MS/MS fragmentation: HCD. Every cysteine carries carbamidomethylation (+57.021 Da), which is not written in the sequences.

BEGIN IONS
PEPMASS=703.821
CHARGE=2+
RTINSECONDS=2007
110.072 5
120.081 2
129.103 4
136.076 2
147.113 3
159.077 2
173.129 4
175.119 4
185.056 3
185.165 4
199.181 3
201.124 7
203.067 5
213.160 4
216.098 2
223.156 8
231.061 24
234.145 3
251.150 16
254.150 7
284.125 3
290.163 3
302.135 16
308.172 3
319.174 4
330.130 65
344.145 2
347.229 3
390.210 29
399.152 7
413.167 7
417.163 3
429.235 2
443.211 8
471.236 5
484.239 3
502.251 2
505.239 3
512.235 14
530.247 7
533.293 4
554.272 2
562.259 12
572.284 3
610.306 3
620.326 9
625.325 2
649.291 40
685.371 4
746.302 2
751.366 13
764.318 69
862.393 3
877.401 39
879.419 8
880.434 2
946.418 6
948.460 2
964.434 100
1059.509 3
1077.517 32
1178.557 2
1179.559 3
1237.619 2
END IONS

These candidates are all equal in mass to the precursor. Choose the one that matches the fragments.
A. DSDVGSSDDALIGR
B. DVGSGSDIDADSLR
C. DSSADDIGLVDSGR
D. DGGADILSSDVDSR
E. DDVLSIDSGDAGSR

E (DDVLSIDSGDAGSR).

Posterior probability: 0.99
Peak assignments:
internal-LS-CO: 173.129
y1: 175.119
internal-VL-CO: 185.165
internal-LS: 201.124
a2: 203.067
internal-VL: 213.160
internal-AGS: 216.098
b2: 231.061
a3: 302.135
y3: 319.174
b3: 330.130
y4: 390.210
internal-LSID: 429.235
b4: 443.211
a5: 502.251
y5: 505.239
b5-H2O: 512.235
b5: 530.247
y6: 562.259
b6-H2O: 625.325
y7: 649.291
y8-H2O: 746.302
y8: 764.318
y9: 877.401
y10-H2O: 946.418
y10: 964.434
y11-H2O: 1059.509
y11: 1077.517